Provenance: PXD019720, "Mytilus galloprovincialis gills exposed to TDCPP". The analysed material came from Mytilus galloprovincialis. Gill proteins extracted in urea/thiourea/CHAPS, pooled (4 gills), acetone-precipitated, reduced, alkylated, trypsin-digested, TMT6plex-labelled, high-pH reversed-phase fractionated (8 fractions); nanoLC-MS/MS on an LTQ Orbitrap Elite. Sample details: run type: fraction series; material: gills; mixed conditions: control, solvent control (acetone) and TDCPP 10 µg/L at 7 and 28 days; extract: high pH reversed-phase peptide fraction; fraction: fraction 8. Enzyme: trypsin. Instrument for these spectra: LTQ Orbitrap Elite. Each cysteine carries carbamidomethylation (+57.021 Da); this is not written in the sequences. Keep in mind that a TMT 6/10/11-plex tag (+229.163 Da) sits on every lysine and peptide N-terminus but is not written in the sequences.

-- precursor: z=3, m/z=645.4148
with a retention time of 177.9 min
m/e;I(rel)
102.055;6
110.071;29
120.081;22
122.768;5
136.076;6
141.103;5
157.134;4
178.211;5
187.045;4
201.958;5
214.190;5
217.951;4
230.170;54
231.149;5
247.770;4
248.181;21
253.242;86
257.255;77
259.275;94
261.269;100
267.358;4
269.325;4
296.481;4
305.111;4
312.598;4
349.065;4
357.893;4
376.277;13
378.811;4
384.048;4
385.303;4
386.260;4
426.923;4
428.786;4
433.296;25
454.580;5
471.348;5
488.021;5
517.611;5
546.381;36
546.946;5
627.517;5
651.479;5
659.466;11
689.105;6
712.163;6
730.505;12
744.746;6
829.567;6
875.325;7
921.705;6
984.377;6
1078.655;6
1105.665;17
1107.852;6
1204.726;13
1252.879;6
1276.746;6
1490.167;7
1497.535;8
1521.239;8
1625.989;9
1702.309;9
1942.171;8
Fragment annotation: y(1) +K (376.277); y(2) +G (433.296); y(3) +L (546.381); y(4) +I (659.466); y(5) +A (730.505); b(3) +KLE (829.567); b(5) +EF (1105.665); b(6) +V (1204.726); E immonium (102.055); F immonium (120.081); cleaved tag (230.170)
What it could be:
#1 KLEEFVAILGK - confident
Mods: only the fixed ones
Mass error: +0.3 ppm
Bond coverage: 7 of 10
Source protein: Inosine triphosphate pyrophosphatase (MGAL_10B078439, A0A8B6HH69)
Protein positions: 354-364
Neutral mass: 1933.223 Da
Residues whose order the peaks leave open: K1-E3, E4-F5